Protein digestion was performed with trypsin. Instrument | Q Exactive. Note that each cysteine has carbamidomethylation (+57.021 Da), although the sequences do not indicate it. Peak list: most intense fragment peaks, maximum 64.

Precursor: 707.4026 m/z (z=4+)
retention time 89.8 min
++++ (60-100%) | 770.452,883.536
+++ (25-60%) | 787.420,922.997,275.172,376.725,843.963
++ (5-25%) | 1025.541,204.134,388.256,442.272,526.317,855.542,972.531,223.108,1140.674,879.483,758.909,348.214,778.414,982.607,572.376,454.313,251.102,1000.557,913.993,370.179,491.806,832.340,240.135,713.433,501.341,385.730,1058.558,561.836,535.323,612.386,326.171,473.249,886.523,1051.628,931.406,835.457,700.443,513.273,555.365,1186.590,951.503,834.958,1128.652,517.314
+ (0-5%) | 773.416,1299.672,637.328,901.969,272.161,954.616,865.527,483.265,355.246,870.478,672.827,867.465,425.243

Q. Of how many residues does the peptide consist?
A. 28 residues.

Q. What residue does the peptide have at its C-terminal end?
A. Residue: lysine (K).

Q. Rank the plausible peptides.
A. RVVVTGTGLVSALGTGTEKNWQALIAGK - 0.99

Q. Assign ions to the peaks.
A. 204.134 is y2, 275.172 is y3, 388.256 is y4, 501.341 is y5, 572.376 is y6, 886.523 is y8, 1000.557 is y9, 1128.652 is y10, 758.909 is y14 2+, 787.420 is y15 2+, 843.963 is y16 2+, 879.483 is y17 2+, 922.997 is y18 2+, 972.531 is y19 2+, 355.246 is b3, 454.313 is b4, 555.365 is b5, 612.386 is b6, 713.433 is b7, 770.452 is b8, 385.730 is b8 2+, 883.536 is b9, 442.272 is b9 2+, 982.607 is b10, 491.806 is b10 2+, 535.323 is b11 2+, 1140.674 is b12, 778.414 is y15-H2O 2+, 834.958 is y16-H2O 2+, 835.457 is y16-NH3 2+, 870.478 is y17-H2O 2+, 913.993 is y18-H2O 2+, 348.214 is b7-H2O 2+, 376.725 is b8-H2O 2+, 865.527 is b9-H2O, 1051.628 is b11-H2O, 526.317 is b11-H2O 2+, 561.836 is b12-H2O 2+, 855.542 is a9, 954.616 is a10, 272.161 is TGL internal

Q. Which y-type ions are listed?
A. y2, y3, y4, y5, y6, y8, y9, y10, y14, y15, y16, y17, y18 and y19.

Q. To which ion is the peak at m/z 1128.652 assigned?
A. It is y10 at m/z 1128.652: the last 10 residues (KNWQALIAGK), charge 1+.

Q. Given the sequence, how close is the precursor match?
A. Calculated m/z: 707.4014; error: +1.8 ppm.

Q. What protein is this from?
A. 3-oxoacyl-[acyl-carrier-protein] synthase 2 (fabF, Q1D343), residues 5 to 32.